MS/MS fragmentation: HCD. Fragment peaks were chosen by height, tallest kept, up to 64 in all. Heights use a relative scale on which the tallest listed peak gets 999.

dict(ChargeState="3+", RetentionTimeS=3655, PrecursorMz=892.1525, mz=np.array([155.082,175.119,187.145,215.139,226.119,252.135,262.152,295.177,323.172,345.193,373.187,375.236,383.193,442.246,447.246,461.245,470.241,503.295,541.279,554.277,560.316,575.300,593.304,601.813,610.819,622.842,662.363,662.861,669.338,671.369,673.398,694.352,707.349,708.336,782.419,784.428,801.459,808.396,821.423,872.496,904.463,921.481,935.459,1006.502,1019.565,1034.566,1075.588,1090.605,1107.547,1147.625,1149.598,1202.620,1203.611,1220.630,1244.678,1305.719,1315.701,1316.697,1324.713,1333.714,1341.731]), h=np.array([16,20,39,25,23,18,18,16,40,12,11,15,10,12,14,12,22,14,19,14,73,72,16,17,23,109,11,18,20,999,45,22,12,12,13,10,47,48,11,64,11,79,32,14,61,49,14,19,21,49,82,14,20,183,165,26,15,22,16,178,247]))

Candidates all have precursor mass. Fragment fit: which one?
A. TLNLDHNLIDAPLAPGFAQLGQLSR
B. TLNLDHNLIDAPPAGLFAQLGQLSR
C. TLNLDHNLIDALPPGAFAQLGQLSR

(C)
Looking at matched b and y ions, we get 21 for A, 19 for B and 26 for C.

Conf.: 99%
Matched peaks: 671.369 is y13++, 1341.731 is y13, 1220.630 is b11, 1333.714 is b12, 1244.678 is y12, 622.842 is y12++, 1149.598 is b10, 921.481 is b8, 560.316 is y5, 575.300 is b10++, 872.496 is y8, 1019.565 is y9, 1147.625 is y11, 1034.566 is b9, 808.396 is b7, 801.459 is y7, 673.398 is y6, 323.172 is int(PPGA), 187.145 is a2, 1305.719 is a12, 215.139 is b2, 610.819 is b11++, 226.119 is int(PGA), 1316.697 is b12-NH3, 470.241 is int(PPGAF), 694.352 is b6, 175.119 is y1, 1203.611 is b11-NH3, 541.279 is int(PPGAFA), 1090.605 is y10, 262.152 is y2, 662.861 is y13-NH3++, 252.135 is int(PPG), 601.813 is b11-H2O++, 155.082 is int(PG), 1324.713 is y13-NH3, 1315.701 is b12-H2O, 375.236 is y3, 1202.620 is b11-H2O, 503.295 is y4, 461.245 is b8++, 373.187 is int(PGAF), 662.363 is y13-H2O++, 904.463 is b8-NH3, 784.428 is y7-NH3